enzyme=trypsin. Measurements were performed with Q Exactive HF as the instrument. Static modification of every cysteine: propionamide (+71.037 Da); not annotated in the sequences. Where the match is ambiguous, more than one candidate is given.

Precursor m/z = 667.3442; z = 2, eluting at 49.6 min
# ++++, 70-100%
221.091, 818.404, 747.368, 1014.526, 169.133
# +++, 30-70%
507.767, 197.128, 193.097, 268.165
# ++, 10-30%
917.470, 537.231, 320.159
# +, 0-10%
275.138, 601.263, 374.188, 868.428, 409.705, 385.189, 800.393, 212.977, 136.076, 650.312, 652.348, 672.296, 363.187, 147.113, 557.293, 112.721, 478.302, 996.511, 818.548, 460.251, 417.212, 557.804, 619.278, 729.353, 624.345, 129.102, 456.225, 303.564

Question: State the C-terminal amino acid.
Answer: K, that is, lysine.

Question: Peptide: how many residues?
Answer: 12 residues long.

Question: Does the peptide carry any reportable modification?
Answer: No.

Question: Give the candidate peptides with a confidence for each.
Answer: GYVPVAPICTDK [confident]

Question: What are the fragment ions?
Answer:
m/z 221.091: b2
m/z 818.404: y7
m/z 747.368: y6
m/z 1014.526: y9
m/z 169.133: int VP-CO
m/z 507.767: y9^2
m/z 197.128: int VP
m/z 193.097: a2
m/z 268.165: int PVA
m/z 917.470: y8
m/z 537.231: y4
m/z 320.159: b3
m/z 601.263: int PICTD
m/z 374.188: y6^2
m/z 409.705: y7^2
m/z 385.189: int PIC
m/z 800.393: y7-H2O
m/z 136.076: Y immonium
m/z 650.312: y5
m/z 652.348: int PVAPIC
m/z 363.187: y3
m/z 147.113: y1
m/z 478.302: int PVAPI
m/z 996.511: y9-H2O
m/z 417.212: b4
m/z 729.353: y6-H2O
m/z 129.102: y1-H2O
m/z 456.225: int APIC

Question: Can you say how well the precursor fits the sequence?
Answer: The theoretical m/z is 667.3447, which gives an error of -0.7 ppm.

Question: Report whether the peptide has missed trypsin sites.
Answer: No, none.

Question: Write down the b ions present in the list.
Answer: b2, b3 and b4.